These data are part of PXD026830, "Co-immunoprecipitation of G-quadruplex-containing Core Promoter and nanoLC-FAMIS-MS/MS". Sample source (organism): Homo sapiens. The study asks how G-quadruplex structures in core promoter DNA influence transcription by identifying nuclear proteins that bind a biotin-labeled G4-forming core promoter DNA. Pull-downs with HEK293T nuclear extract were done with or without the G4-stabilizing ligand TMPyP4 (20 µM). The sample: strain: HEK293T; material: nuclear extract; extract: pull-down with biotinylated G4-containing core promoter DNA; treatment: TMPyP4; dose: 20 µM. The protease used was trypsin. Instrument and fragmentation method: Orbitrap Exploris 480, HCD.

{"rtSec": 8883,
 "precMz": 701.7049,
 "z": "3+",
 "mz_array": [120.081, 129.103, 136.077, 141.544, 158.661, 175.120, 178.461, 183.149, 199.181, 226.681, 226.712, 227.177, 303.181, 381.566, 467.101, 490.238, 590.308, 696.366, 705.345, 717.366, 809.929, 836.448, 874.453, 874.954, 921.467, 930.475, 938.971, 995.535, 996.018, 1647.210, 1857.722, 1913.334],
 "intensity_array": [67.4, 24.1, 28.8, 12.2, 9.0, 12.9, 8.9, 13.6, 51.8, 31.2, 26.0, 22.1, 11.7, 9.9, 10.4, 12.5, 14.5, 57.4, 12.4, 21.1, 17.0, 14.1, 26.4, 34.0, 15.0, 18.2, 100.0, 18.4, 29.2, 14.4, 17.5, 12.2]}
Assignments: 175.120 is y1 +R; 490.238 is y4 +SNN; 717.366 is y6 +NL; 696.366 is y12++; 809.929 is y14++ +NI; 874.453 is y15++ +E; 938.971 is y16++ +E; 227.177 is b2 +II; 930.475 is y16-NH3++; 199.181 is a2; 874.954 is y15++ 13C
First choice: IIEENIPELLSLNLSNNR + a sodium ion in place of a proton (+21.982 Da) (site open) [uncertain]
Precursor neutral mass: 2102.093 Da